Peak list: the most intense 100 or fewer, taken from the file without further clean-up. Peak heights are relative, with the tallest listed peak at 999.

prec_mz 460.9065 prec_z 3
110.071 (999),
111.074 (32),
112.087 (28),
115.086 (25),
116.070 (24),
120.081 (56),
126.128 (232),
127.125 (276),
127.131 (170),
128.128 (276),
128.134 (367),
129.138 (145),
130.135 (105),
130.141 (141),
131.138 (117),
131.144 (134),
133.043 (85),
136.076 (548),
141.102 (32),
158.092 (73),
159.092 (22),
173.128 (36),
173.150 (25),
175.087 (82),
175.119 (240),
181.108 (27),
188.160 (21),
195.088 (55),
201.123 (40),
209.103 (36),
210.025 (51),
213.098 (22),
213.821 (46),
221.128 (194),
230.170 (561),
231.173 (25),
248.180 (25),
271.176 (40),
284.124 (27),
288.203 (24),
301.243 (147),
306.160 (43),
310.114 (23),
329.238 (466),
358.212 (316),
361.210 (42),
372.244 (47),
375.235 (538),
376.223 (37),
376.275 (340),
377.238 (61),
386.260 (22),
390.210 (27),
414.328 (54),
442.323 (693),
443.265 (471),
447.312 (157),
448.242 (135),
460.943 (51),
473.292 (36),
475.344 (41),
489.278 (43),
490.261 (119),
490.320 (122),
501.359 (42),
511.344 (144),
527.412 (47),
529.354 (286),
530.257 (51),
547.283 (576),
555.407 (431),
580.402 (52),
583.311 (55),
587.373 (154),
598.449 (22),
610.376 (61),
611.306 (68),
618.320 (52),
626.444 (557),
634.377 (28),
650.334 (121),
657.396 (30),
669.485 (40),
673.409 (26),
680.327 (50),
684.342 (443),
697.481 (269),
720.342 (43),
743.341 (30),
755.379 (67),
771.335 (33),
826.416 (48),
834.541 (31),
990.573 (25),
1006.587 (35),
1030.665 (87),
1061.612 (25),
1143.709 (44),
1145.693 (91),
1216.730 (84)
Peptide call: [TMT6plex]-MSYC[Carbamidomethyl]YAK[TMT6plex] (90%)
PTMs: a TMT 6/10/11-plex tag on the N-terminus, carbamidomethylation on C4 and a TMT 6/10/11-plex tag on K7
Elemental formula: C56[13C]8H99N11[15N]2O16S2
Calculated monoisotopic mass: 1379.6983 Da
Error: -0.5 ppm
Intensity explained: 30%
Bonds covered: 6 of 6
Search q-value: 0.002
Species: Homo sapiens
Neutral mass: 1379.698 Da
Stretches of unproven order: none
Peaks accounted for:
- y1, 376.275
- y2, 447.312
- y3, 610.376
- b1, 361.210
- b2, 448.242
- b3, 611.306
- b4, 771.335
- a3, 583.311
- a4, 743.341
- C(cam) immonium, 133.043
- Y immonium, 136.076
- cleaved tag, 230.170
- tag reporter, 126.128
- tag reporter, 127.125
- tag reporter, 127.131
- tag reporter, 128.128
- tag reporter, 128.134
- tag reporter, 129.138
- tag reporter, 130.135
- tag reporter, 130.141
- tag reporter, 131.138
- tag reporter, 131.144
- cleaved tag 13C, 231.173

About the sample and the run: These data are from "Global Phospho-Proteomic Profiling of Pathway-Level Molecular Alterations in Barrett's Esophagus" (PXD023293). The sample material stems from Homo sapiens. Recorded for this sample: material: esophageal biopsy; multiplexed: Barrett's esophagus, paired adjacent normal and non-Barrett's control biopsies. Proteins were cut into peptides with trypsin. Spectrometer: Q Exactive HF-X. Multiply charged fragments may be listed at their singly charged m/z, since the data were charge-deconvoluted.